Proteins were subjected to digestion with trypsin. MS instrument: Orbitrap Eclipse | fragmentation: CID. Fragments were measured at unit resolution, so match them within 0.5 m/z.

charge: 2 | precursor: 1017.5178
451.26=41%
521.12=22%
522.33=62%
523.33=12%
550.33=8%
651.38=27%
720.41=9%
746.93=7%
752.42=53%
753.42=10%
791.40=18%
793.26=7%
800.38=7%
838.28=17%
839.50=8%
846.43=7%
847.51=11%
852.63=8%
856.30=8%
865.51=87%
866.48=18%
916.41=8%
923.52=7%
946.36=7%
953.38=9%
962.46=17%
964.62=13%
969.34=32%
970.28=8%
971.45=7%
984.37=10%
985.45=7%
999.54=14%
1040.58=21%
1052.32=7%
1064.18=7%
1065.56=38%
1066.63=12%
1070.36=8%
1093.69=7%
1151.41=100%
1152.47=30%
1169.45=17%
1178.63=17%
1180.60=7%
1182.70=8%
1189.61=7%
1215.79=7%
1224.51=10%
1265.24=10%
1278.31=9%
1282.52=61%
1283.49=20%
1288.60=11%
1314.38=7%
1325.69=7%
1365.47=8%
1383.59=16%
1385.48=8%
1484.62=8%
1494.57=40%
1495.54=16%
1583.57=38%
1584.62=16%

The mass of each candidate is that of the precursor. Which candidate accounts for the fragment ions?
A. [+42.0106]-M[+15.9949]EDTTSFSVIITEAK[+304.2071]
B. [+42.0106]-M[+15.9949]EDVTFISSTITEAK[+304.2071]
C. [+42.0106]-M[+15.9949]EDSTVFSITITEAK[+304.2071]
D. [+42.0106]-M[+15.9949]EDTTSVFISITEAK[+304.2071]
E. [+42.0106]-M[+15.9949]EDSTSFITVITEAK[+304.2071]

The answer is E. Matched b and y fragment ions: 9 for A, 9 for B, 10 for C, 11 for D and 17 for E.

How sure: 0.99
Peaks accounted for: 1151.41 is b10-18; 865.51 is y5; 522.33 is y2; 1282.52 is b11; 752.42 is y4; 451.26 is y1; 1494.57 is b13-18; 1583.57 is b14; 1065.56 is y7; 969.34 is b8; 1152.47 is b10-18+i; 651.38 is y3; 521.12 is b4; 1283.49 is b11+i; 866.48 is y5+i; 838.28 is b7-18; 1169.45 is b10; 1178.63 is y8; 1584.62 is b14+i; 1495.54 is b13-18+i; 1383.59 is b12; 964.62 is y6; 1066.63 is y7+i; 523.33 is y2+i; 847.51 is y5-18; 753.42 is y4+i; 1070.36 is b9; 1484.62 is a13; 970.28 is b8+i; 1365.47 is b12-18; 856.30 is b7; 1325.69 is y9; 1052.32 is b9-18